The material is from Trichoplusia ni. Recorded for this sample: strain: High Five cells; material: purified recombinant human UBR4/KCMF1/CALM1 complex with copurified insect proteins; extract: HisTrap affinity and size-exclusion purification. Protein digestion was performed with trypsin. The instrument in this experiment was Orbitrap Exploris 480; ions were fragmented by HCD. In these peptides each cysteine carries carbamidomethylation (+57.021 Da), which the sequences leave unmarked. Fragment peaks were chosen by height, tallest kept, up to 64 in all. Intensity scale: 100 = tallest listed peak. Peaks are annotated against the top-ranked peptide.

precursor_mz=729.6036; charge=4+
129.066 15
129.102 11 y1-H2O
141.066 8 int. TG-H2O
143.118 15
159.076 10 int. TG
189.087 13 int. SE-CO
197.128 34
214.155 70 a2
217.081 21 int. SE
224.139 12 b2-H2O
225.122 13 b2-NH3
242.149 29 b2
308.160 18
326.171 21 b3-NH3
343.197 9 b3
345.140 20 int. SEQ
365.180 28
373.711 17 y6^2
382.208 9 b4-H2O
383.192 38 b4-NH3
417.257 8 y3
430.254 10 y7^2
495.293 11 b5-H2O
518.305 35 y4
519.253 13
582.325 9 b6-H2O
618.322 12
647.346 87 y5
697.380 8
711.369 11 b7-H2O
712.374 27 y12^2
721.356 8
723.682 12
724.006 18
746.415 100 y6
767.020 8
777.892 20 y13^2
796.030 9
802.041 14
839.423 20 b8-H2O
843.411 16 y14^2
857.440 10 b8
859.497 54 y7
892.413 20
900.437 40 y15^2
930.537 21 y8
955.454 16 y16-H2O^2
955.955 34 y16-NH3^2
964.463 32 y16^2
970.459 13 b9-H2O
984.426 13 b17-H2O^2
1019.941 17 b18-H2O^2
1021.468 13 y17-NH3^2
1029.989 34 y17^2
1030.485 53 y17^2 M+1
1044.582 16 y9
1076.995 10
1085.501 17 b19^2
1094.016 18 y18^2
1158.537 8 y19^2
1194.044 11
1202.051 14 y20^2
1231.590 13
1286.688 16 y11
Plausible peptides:
* QLTGLSEQMQNMMHNQNALVETNRK - 0.99
Mods: none; Calculated mass: 2914.3848 Da; Precursor error: +0.2 ppm; Explained intensity: 80%; Backbone bonds with an ion: 19 of 24; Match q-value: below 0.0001; Protein: Uncharacterized protein LOC113505338 (LOC113505338, A0A7E5WSI6); Protein's organism: Trichoplusia ni; Order taken from the database: Q1-L2, G4-L5, N15-Q16, N23-K25